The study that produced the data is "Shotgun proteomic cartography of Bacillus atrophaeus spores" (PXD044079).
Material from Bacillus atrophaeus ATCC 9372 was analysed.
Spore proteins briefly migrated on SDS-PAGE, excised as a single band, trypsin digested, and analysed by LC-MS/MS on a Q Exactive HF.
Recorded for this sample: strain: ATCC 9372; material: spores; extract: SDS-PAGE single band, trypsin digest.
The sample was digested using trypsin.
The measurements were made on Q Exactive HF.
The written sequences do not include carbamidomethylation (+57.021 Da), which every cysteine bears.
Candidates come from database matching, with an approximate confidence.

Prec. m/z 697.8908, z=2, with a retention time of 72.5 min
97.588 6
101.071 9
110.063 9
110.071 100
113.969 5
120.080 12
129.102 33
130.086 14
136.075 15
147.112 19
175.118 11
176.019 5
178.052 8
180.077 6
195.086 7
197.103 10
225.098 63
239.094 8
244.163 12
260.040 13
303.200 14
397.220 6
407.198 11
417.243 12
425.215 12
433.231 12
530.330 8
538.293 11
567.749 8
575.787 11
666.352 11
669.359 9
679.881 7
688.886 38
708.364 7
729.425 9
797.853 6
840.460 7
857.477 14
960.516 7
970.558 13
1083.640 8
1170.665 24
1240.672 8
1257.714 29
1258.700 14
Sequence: HSSIIQQALNGVK - high
Modified residues: none
Molecular formula: C60H103N19O19
Explained intensity: 73%
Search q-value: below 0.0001
Taxon: Bacillus atrophaeus
Order taken from the database: Q7-A8, G11-V12
Fragment ions:
mz,ion
101.07,Imm-Q
110.07,Imm-H
129.10,y(1)-H2O
130.09,y(1)-NH3
147.11,y(1)
197.10,a(2)
225.10,b(2)
303.20,y(3)
407.20,b(4)-H2O
417.24,y(4)
425.22,b(4)
433.23,b(8)²⁺
530.33,y(5)
538.29,b(5)
666.35,b(6)
688.89,p-H2O²⁺
729.43,y(7)
840.46,y(8)-NH3
857.48,y(8)
960.52,b(9)-H2O
970.56,y(9)
1083.64,y(10)
1170.67,y(11)
1240.67,y(12)-NH3
1257.71,y(12)